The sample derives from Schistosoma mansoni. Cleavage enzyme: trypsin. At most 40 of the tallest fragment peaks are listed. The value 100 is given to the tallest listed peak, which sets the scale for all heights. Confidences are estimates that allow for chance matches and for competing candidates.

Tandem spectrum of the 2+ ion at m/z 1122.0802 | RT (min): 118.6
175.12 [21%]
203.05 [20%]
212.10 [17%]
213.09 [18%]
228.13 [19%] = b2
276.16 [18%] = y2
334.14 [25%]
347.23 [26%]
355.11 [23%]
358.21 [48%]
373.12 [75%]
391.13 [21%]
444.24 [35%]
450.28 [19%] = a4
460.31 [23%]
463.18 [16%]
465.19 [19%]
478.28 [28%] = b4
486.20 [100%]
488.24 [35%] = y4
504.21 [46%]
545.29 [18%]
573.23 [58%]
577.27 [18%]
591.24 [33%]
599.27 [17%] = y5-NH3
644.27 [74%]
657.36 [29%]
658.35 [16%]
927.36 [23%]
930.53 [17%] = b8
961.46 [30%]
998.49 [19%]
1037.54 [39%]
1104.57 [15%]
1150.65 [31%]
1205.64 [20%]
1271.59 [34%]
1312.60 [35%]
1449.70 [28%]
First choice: LNLHPLLEPSDVAVEQPDEK, very likely, 90%
Molecular formula: C99H159N25O34
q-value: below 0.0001
Source protein: Spectrin beta chain (A0A3Q0KNV9)
Protein's organism: Schistosoma mansoni
Measured neutral mass: 2242.146 Da
Order not fixed by the main ion series: L1-N2, L3-H4, P5-E8, P9-Q16, P17-D18, E19-K20